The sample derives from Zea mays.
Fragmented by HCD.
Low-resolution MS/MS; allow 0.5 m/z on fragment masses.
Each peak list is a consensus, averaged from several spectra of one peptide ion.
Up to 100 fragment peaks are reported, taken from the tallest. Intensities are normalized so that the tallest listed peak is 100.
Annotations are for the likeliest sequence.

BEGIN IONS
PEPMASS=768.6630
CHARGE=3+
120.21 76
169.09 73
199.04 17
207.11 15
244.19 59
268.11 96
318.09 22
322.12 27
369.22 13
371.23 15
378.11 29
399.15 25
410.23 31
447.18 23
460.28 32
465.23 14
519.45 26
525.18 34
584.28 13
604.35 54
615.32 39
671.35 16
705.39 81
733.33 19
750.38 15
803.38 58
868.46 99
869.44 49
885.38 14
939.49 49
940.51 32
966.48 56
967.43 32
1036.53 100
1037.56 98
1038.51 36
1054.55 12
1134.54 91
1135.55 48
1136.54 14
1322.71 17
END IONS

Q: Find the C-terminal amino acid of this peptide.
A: Lysine, K.

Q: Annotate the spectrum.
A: 244.19 = y2 +PK, 615.32 = y5 +GFS[Phospho], 803.38 = y7 +TS, 966.48 = y8 +Y, 519.45 = y9^2 +A, 1134.54 = y10 +P, 1322.71 = y12 +ST, 322.12 = b3 +SSF, 584.28 = b5 +FD, 885.38 = b8 +DSV, 460.28 = y4-H3PO4, 604.35 = y6-H3PO4, 705.39 = y7-H3PO4, 868.46 = y8-H3PO4, 939.49 = y9-H3PO4, 671.35 = a6, 120.21 = immonium F, 869.44 = y8-H3PO4 13C, 940.51 = y9-H3PO4 13C, 967.43 = y8 13C, 1135.55 = y10 13C

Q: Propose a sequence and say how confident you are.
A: SSFFDDSVPSTPAYTSGFS[Phospho]PK (firm)